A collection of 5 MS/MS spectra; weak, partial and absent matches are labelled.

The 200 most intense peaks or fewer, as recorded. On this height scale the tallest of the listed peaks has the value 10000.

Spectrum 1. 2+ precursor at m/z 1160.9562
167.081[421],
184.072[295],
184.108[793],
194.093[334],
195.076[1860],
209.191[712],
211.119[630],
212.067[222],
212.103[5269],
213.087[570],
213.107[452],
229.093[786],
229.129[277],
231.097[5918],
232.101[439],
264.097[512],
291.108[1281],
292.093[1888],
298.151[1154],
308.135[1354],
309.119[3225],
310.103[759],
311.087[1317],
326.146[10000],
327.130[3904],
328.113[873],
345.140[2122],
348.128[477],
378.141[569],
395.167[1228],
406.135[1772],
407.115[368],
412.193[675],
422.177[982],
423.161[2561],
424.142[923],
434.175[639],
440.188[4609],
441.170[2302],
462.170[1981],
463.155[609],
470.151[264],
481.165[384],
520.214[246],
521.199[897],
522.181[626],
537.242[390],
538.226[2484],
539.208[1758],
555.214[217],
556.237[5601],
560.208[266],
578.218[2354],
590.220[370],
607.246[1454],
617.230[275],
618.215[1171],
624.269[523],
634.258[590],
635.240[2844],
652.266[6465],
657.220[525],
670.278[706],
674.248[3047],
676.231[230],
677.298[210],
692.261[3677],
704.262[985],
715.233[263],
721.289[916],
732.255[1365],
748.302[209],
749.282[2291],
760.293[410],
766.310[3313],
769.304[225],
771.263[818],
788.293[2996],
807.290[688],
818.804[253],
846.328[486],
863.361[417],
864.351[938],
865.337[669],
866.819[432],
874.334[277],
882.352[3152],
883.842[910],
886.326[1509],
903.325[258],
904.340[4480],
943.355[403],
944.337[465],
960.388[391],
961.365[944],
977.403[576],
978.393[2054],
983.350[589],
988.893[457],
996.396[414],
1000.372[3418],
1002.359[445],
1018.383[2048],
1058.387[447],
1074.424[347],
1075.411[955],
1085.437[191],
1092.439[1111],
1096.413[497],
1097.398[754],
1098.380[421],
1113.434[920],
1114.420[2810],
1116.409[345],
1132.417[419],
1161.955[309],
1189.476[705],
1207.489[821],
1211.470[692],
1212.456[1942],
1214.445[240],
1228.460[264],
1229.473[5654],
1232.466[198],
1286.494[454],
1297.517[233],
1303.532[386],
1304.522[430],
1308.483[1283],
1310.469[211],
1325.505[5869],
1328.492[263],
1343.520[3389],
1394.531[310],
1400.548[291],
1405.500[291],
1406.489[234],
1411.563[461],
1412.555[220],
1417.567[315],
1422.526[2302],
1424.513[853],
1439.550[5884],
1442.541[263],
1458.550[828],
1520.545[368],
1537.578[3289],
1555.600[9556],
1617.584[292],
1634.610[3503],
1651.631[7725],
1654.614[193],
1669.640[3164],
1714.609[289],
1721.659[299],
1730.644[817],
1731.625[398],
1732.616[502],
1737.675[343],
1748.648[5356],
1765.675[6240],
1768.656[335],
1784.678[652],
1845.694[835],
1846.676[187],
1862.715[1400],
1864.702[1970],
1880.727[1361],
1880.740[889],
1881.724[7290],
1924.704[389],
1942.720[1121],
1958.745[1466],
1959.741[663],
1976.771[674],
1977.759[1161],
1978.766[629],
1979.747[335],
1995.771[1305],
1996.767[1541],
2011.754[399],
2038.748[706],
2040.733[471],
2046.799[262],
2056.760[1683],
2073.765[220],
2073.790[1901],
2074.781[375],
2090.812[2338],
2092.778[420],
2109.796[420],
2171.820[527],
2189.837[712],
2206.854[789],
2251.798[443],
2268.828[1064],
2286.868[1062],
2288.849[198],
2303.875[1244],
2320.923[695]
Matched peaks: none made
Leading candidate: unknown

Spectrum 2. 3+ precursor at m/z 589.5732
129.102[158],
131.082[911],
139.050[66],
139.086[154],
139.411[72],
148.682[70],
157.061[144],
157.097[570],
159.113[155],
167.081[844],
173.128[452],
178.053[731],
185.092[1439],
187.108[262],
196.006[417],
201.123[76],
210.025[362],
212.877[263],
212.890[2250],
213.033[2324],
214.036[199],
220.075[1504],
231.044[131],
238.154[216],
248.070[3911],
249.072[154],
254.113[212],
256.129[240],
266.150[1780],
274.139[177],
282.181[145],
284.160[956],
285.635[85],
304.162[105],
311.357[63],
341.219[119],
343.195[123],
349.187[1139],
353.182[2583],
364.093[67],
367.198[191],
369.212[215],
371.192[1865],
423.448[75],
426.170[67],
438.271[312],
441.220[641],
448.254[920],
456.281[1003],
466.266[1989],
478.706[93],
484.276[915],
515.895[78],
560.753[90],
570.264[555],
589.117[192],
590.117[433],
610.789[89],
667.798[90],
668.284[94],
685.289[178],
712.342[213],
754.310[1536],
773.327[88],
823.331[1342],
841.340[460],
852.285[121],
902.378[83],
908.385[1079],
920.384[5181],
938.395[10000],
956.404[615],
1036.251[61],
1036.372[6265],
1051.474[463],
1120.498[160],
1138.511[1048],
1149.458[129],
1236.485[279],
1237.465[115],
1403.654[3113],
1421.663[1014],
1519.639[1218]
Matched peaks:
y2: 304.16
y3: 441.22
y4: 570.26
y4^2+: 285.64
y5: 685.29
y6: 852.29
y8: 1036.37
y9: 1149.46
y10: 1236.49
y11^2+: 668.28
y13: 1519.64
b2: 248.07
y6-98: 754.31
y7-98: 841.34
y8-98: 938.40
y9-98: 1051.47
y10-98: 1138.51
y13-98: 1421.66
a2: 220.08
int. PS-28: 157.10
int. SV-28: 159.11
int. PS-18: 167.08
int. SI-28: 173.13
int. PS: 185.09
int. SV: 187.11
int. SI: 201.12
int. SVS-18: 256.13
int. PSV-18: 266.15
int. SVS: 274.14
int. PSV: 284.16
int. PSVS: 371.19
int. PSVSI: 484.28
b2 iso1: 249.07
Leading candidate: SC(cam)PSVSIPSS(ph)DEHRE [0.98]
Modified residues: carbamidomethylation on C2 and phosphorylation on S10 | Monoisotopic mass: 1765.6978 Da | Matched intensity: 56% | Residues whose order the peaks leave open: S1-C2, P3-S4, P8-S9, R14-E15

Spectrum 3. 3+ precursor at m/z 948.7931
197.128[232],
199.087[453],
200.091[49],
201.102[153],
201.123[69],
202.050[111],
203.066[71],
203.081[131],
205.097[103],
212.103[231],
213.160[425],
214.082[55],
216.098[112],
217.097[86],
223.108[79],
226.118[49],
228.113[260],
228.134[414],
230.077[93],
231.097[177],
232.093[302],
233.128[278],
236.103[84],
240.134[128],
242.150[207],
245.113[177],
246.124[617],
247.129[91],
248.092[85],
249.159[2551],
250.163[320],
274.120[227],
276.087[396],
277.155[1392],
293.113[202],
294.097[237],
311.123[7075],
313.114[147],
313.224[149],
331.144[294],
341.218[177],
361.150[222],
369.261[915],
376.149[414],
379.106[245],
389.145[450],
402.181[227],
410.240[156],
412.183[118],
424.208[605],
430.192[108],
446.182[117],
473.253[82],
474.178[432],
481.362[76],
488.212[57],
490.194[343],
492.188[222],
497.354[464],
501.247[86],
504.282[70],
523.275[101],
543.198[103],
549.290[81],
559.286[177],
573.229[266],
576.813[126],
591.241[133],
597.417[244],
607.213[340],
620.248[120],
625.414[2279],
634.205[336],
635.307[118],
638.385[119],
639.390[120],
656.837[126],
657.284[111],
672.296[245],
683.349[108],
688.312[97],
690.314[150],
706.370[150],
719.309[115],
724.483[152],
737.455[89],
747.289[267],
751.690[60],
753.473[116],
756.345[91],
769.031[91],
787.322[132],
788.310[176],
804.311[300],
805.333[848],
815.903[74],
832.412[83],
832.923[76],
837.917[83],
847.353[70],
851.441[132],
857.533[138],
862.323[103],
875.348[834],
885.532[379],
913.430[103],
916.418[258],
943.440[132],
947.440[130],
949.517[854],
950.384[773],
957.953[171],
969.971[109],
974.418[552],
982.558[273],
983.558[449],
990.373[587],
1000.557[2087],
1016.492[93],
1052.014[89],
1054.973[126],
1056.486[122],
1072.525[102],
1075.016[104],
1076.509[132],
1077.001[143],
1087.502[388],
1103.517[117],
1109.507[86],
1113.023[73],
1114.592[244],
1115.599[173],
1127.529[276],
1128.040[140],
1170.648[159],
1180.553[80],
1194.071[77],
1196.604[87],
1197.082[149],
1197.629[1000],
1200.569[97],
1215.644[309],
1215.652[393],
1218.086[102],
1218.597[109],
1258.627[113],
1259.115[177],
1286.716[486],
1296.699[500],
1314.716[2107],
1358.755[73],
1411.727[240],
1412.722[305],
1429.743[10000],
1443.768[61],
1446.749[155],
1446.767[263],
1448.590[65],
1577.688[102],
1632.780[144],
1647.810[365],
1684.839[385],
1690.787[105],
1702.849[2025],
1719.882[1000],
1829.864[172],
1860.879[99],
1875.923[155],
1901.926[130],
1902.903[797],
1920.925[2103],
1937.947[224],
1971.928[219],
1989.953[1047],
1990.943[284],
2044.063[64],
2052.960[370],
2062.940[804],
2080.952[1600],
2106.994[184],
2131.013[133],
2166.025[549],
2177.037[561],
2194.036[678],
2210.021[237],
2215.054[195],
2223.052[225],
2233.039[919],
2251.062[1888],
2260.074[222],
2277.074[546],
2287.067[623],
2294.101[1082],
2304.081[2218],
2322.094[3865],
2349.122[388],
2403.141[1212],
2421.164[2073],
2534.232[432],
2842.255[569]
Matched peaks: none made
Leading candidate: no peptide assigned

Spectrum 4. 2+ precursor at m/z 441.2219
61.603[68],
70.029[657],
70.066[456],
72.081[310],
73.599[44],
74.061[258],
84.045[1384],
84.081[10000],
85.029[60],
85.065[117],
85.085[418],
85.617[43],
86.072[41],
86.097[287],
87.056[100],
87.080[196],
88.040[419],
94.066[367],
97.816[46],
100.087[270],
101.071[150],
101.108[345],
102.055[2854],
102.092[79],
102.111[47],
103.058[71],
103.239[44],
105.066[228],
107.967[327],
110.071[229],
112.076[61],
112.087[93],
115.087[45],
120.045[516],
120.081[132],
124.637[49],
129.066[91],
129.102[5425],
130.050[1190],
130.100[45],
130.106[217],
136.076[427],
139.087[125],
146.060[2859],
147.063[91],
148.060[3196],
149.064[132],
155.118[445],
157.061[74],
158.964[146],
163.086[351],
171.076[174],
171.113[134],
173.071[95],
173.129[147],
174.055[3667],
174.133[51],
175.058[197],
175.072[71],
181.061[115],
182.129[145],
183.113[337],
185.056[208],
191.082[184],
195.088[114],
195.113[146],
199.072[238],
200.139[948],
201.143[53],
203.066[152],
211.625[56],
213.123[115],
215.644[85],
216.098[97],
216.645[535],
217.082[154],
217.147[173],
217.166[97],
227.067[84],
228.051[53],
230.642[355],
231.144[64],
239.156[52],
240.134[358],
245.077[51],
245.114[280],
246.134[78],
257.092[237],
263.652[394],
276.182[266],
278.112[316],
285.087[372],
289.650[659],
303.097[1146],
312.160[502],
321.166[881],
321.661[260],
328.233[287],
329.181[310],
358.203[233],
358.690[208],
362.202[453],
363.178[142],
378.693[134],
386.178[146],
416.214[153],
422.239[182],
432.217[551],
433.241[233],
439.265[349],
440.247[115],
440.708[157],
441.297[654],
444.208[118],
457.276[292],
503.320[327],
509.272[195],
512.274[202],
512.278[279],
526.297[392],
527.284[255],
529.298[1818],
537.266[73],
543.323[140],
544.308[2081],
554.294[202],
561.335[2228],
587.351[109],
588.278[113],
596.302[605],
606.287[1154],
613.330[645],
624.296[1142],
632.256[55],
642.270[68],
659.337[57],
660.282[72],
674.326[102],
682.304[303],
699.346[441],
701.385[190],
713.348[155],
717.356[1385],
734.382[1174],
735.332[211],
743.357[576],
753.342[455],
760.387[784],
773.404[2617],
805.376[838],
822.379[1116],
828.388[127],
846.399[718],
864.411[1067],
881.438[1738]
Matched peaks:
y1: 148.06
y5: 682.30
y6: 753.34
b2: 200.14
b3: 328.23
b6: 734.38
y1-18: 130.05
y6-18: 735.33
b2-18: 182.13
b2-17: 183.11
b6-17: 717.36
b6-18^2+: 358.69
a1: 101.11
prec-18^2+: 432.22
prec: 881.44
Imm-E-18: 84.05
Imm-K-17: 84.08
Imm-N: 87.06
Imm-E: 102.06
Imm-Y: 136.08
Imm-K-17 iso1: 85.09
a1 iso1: 102.11
Imm-E iso1: 103.06
y1 iso1: 149.06
b2 iso1: 201.14
Leading candidate: KAKNYEE [0.35]; KAKFSDGE [0.15]; anything else [0.50]

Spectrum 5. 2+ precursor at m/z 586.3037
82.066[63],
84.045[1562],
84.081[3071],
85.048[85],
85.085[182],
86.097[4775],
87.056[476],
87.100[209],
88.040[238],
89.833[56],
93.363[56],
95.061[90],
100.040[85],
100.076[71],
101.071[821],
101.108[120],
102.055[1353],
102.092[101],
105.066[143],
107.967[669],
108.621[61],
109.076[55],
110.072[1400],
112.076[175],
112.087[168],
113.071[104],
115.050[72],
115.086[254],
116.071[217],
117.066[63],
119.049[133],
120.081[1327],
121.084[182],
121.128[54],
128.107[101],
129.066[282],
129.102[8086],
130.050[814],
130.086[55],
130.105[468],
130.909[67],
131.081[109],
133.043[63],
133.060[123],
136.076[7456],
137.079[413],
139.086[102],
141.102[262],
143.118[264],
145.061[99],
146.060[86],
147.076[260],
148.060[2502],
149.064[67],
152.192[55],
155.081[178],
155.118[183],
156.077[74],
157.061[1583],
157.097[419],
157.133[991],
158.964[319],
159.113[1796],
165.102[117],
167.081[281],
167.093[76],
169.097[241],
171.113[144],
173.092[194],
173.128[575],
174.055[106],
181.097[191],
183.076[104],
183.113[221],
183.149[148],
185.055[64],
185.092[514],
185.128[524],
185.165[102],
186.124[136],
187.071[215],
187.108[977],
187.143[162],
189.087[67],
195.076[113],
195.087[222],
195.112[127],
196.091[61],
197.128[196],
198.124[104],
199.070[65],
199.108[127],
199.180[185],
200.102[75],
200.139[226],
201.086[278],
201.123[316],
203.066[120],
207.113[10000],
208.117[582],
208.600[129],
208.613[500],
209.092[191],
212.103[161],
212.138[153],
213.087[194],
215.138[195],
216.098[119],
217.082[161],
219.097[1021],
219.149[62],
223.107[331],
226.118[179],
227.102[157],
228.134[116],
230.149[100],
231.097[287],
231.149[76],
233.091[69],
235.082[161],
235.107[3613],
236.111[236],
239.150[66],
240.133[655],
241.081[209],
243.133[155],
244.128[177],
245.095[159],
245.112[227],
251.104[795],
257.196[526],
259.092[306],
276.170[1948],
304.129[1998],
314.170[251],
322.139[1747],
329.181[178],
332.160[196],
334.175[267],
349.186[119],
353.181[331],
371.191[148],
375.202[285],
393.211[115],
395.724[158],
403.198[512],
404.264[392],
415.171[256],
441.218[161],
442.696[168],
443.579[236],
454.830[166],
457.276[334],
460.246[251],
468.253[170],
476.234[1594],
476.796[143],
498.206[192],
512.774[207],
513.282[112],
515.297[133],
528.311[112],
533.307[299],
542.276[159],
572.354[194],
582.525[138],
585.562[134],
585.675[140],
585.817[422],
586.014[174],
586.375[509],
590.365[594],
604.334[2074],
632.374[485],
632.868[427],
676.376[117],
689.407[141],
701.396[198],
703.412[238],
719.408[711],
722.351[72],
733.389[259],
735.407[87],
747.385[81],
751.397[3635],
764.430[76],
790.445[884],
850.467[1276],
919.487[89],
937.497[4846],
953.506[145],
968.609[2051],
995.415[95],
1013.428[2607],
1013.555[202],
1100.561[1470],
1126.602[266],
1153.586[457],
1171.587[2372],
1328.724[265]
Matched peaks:
y1: 148.06
y2: 219.10
y4: 476.23
y5: 604.33
y6: 751.40
y7: 850.47
y8: 937.50
y9: 1100.56
b2: 235.11
b3: 322.14
b8: 953.51
b9^2+: 512.77
y1-18: 130.05
y2-18: 201.09
y6-18: 733.39
y8-18: 919.49
y8-18^2+: 460.25
y9-17^2+: 542.28
b3-18: 304.13
b4-18: 403.20
b8-18^2+: 468.25
a2: 207.11
int. SV-28: 159.11
int. SV-18: 169.10
int. SV: 187.11
int. YS-28: 223.11
int. YS-18: 233.09
int. YS: 251.10
int. KK: 257.20
int. FK: 276.17
int. KEA: 329.18
int. SVF: 334.18
int. FKK: 404.26
int. KKEA: 457.28
int. FKKE: 533.31
Imm-E-18: 84.05
Imm-K-17: 84.08
Imm-K: 101.11
Imm-E: 102.06
Imm-F: 120.08
Imm-Y: 136.08
Imm-E-18 iso1: 85.05
Imm-K-17 iso1: 85.09
Imm-F iso1: 121.08
Imm-Y iso1: 137.08
y1 iso1: 149.06
a2 iso1: 208.12
b2 iso1: 236.11
Leading candidate: AYSVFKKEAE [0.99]
Modified residues: none | Monoisotopic mass: 1170.5921 Da | Matched intensity: 54% | Residues whose order the peaks leave open: K7-E8

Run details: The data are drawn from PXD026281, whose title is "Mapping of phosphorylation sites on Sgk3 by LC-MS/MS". This sample is of Homo sapiens origin. The digesting enzyme was Glu-C. Which instrument? Q Exactive. Fragments with a clear isotope pattern were recalculated as singly charged ions.